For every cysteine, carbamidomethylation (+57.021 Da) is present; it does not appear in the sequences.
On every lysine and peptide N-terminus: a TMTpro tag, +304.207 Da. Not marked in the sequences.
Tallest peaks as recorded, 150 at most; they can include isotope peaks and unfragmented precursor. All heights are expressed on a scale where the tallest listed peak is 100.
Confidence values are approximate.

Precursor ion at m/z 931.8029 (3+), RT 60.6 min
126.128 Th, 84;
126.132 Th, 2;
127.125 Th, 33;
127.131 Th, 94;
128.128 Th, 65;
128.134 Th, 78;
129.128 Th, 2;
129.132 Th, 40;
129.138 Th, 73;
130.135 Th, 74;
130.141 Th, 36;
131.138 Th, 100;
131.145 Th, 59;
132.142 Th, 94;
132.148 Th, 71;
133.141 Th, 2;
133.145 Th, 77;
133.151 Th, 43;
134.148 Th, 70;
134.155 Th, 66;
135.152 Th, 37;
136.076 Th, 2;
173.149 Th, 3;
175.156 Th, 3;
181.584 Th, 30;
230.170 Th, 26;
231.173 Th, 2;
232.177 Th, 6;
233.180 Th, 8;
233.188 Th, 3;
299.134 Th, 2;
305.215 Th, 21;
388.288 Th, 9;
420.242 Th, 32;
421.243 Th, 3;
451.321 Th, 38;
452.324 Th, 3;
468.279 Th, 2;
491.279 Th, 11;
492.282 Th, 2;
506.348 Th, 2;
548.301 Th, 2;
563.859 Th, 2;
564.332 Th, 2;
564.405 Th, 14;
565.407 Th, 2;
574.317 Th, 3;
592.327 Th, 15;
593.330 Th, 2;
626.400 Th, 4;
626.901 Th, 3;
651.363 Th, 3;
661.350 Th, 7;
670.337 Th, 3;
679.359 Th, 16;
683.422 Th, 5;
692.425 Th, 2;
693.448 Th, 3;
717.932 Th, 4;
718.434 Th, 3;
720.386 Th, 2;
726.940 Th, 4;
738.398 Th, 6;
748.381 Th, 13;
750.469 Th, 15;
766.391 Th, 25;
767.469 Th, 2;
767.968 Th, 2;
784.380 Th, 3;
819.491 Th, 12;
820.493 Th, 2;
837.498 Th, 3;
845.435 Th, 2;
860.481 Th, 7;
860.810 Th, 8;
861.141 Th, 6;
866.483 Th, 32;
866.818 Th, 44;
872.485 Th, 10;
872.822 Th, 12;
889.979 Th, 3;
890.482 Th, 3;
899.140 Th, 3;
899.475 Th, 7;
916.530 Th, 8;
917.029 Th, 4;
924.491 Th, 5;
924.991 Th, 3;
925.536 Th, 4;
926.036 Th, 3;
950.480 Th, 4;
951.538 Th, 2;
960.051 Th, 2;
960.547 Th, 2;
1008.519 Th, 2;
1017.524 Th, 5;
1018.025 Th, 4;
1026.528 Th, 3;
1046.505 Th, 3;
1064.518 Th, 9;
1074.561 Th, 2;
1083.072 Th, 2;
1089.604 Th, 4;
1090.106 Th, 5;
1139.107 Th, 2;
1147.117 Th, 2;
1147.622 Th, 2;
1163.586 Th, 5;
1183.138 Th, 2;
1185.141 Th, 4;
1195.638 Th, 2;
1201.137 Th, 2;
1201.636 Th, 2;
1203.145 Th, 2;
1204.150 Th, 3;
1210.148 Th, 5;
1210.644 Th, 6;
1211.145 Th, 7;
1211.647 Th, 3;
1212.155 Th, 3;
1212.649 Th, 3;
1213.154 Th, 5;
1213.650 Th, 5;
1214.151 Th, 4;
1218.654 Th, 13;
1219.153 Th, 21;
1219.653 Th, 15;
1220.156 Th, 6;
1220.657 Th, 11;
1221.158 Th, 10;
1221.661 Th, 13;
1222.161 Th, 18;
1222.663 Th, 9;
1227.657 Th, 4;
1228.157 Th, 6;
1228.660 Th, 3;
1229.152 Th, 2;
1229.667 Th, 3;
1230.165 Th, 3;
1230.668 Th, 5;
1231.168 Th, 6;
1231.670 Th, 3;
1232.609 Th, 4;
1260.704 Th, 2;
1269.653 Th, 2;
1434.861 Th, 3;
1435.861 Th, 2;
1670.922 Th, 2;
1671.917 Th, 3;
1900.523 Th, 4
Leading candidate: DATSSPSNVS[Phospho]NKS[Phospho]GEIK
Match confidence: 98%
Modifications: phosphorylation on S10 and phosphorylation on S13 | Calculated monoisotopic mass: 2792.3816 Da | Matched intensity: 73% | Bonds covered: 12 of 16 | From protein: Uncharacterized protein (PF3D7_1021700, Q8IJI6) | Stretches of unproven order: P6-S7, S10-S13
Explained peaks: {"126.13": "tag reporter", "126.13": "tag reporter", "127.13": "tag reporter", "127.13": "tag reporter", "128.13": "tag reporter", "128.13": "tag reporter", "129.13": "tag reporter", "129.13": "tag reporter", "129.14": "tag reporter", "130.14": "tag reporter", "130.14": "tag reporter", "131.14": "tag reporter", "131.15": "tag reporter", "132.14": "tag reporter", "132.15": "tag reporter", "133.14": "tag reporter", "133.15": "tag reporter", "133.15": "tag reporter", "134.15": "tag reporter", "134.16": "tag reporter", "135.15": "tag reporter", "299.13": "internal PSN", "305.22": "intact tag", "420.24": "b1+", "421.24": "b1+ 13C", "451.32": "y1+", "452.32": "y1+ 13C", "491.28": "b2+", "492.28": "b2+ 13C", "564.33": "a3+", "564.41": "y2+", "565.41": "y2+ 13C", "574.32": "b3-H2O+", "592.33": "b3+", "593.33": "b3+ 13C", "626.40": "y6-H3PO4++", "626.90": "y6-H3PO4++ 13C", "651.36": "a4+", "661.35": "b4-H2O+", "679.36": "b4+", "683.42": "y7-H3PO4++", "693.45": "y3+", "738.40": "a5+", "748.38": "b5-H2O+", "750.47": "y4+", "766.39": "b5+", "819.49": "y5-H3PO4+", "820.49": "y5-H3PO4+ 13C", "845.44": "b6-H2O+", "889.98": "b12-H3PO4++", "890.48": "b12-H3PO4++ 13C", "899.14": "precursor-H3PO4+++", "899.48": "precursor-H3PO4+++ 13C", "950.48": "b7+", "1046.51": "b8-H2O+", "1064.52": "b8+", "1163.59": "b9+", "1232.61": "b10-H3PO4+"}

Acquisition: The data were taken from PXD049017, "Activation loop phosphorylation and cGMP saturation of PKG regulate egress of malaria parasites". Species sampled: Plasmodium falciparum 3D7. The study examines how stimulation loop phosphorylation (T695) and cGMP binding regulate the Plasmodium falciparum cGMP-dependent protein kinase PKG during egress. Schizonts from a PKG-GFP control line and rapamycin-treated T695A and T695E mutant lines were synchronised with compound 2, released for 15 minutes, and profiled by TMTpro 18-plex phosphoproteomics. All conditions are mixed in each run. Recorded for this sample: strain: 3D7; material: schizonts; treatment: compound 2 for 2 h then washout for 15 min; extract: phosphopeptides (SMOAC TiO2 and Fe-NTA), high pH reversed-phase fraction; tmt mix: PKG-GFP control, pkg T695A and pkg T695E lines (rapamycin treated), 3 biological x 2 technical replicates; fraction: 4. The digesting enzyme was trypsin. Spectra were acquired by HCD fragmentation; the instrument was Orbitrap Eclipse.